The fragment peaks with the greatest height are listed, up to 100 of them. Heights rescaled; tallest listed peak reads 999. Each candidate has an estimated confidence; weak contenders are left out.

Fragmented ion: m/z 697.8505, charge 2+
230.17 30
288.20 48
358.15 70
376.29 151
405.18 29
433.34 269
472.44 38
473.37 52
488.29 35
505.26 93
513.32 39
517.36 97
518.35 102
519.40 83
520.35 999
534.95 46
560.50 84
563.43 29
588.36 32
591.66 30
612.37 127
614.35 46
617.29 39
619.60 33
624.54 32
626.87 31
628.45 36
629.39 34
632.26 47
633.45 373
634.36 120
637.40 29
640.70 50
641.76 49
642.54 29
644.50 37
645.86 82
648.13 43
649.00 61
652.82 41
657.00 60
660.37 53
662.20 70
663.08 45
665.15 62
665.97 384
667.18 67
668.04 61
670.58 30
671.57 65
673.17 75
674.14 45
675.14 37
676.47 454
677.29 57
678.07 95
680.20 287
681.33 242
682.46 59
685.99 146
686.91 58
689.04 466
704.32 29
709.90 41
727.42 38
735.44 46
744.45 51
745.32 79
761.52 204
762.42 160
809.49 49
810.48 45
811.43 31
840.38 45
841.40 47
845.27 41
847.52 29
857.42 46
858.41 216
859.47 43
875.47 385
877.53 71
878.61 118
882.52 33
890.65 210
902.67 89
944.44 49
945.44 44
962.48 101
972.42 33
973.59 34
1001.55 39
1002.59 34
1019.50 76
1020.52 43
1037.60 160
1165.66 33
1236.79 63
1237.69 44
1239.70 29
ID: NGWM(+15.99)EQISGK(+229.16), probability 0.99
PTMs: oxidation on M4 and a TMT 6/10/11-plex tag on K10; Precursor mass error: +0.1 ppm; Backbone bonds with an ion: 8 of 9; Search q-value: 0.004; Protein's organism: Homo sapiens; Residues whose order the peaks leave open: N1-G2
Fragment matches: 520.35 y3 | 689.04 p-H2O(2+) | 875.47 b7 | 633.45 y4 | 433.34 y2 | 858.41 b7-NH3 | 890.65 y6 | 761.52 y5 | 1037.60 y7 | 376.29 y1 | 612.37 y8(2+) | 962.48 b8 | 505.26 b4 | 745.32 b6-NH3 | 1019.50 b9 | 358.15 b3 | 944.44 b8-H2O | 857.42 b7-H2O | 859.47 b7-NH3 isotope | 617.29 b5-NH3 | 1001.55 b9-H2O | 488.29 b4-NH3

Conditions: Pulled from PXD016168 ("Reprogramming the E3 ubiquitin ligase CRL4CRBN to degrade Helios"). Biological source: Homo sapiens. Recorded for this sample: run type: fraction series; strain: Jurkat; material: cells; health: T-cell acute lymphoblastic leukemia cell line; time: 4 hours; tmt channels: vehicle (DMSO) x3, ALV1 1 µM, ALV2 1 µM; fraction: 16. Digestion enzyme: trypsin. Spectra from Orbitrap Fusion Lumos, fragmentation method CID. Fragment masses are of low resolution, good to about 0.5 m/z.